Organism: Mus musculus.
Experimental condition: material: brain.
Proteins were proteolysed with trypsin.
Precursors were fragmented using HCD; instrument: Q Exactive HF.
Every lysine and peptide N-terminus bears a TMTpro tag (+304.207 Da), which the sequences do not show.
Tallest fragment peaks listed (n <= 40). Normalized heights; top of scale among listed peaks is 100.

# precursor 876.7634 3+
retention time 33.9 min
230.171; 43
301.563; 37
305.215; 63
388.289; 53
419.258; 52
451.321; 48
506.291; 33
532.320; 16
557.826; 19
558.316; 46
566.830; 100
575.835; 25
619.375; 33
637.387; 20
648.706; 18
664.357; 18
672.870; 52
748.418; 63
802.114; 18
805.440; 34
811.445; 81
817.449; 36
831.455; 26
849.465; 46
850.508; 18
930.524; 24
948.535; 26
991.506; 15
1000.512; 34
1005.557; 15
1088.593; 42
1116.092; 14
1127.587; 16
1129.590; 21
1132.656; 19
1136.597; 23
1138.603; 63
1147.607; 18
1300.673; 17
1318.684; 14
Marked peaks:
- y1 +K, 451.321
- y3 +GE, 637.387
- y5 +GR, 850.508
- y7^2+ +GR, 532.320
- b1 +N, 419.258
- b2 +S, 506.291
- b3 +L, 619.375
- b4 +E, 748.418
- b5 +T, 849.465
- b6 +V, 948.535
- b7 +G, 1005.557
- y8-H3PO4, 1132.656
- y8-H3PO4^2+, 566.830
- y10-H3PO4^2+, 672.870
- b5-H2O, 831.455
- b6-H2O, 930.524
- b8-H3PO4, 1088.593
- b10-H3PO4, 1300.673
- intact tag, 305.215
Proposed sequence: NSLETVGT(+79.97)PDS(+79.97)GRGRGEK
Confidence in the match: 0.99
Chemical formula: C90[13C]14H178N28[15N]4O42P2
Monoisotopic mass: 2627.2603 Da
Precursor error: +3.1 ppm
Bond coverage: 11 of 17
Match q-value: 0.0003
Species: Mus musculus
Order taken from the database: T8-S11, G12-R13, G14-R15, G16-E17